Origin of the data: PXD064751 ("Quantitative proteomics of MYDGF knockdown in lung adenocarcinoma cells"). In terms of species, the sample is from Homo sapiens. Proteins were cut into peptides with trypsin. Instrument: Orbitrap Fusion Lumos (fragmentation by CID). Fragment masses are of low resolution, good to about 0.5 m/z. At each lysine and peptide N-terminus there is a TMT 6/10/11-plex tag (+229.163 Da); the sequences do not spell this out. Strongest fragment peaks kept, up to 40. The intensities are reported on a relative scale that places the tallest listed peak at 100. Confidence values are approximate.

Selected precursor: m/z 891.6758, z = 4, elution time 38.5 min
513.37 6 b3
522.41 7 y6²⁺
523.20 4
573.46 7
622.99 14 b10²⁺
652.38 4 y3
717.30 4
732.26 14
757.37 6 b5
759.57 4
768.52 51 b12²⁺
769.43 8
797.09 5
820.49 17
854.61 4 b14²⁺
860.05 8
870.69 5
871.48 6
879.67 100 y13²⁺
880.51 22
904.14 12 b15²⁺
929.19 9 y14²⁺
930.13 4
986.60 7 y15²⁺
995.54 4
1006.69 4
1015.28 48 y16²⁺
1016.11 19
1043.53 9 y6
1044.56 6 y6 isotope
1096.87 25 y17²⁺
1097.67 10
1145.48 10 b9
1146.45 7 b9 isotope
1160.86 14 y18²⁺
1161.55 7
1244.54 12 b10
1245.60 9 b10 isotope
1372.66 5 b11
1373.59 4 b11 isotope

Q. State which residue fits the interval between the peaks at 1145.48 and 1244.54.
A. The gap comes to 99.06. The residue that fits is valine (V), residue mass 99.07.

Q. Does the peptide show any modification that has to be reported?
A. Yes. Modification list: oxidation on M21 and oxidation on M27.

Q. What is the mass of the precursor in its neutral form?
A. Take the m/z, subtract 1.00728, multiply what remains by 4, and you get 3562.674 Da.

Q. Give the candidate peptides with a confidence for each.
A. SPVDESGDEVQYGDVPVENGM[Oxidation]APFFEM[Oxidation]K
Conf.: 99%
Alternatives: -

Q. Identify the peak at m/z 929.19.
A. m/z 929.19 is labelled y14²⁺, which refers to the last 14 residues (VPVENGMAPFFEMK), charge 2+.

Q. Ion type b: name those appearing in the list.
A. b3, b5, b9, b10, b11, b12, b14 and b15.

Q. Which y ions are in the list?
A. y3, y6, y13, y14, y15, y16, y17 and y18.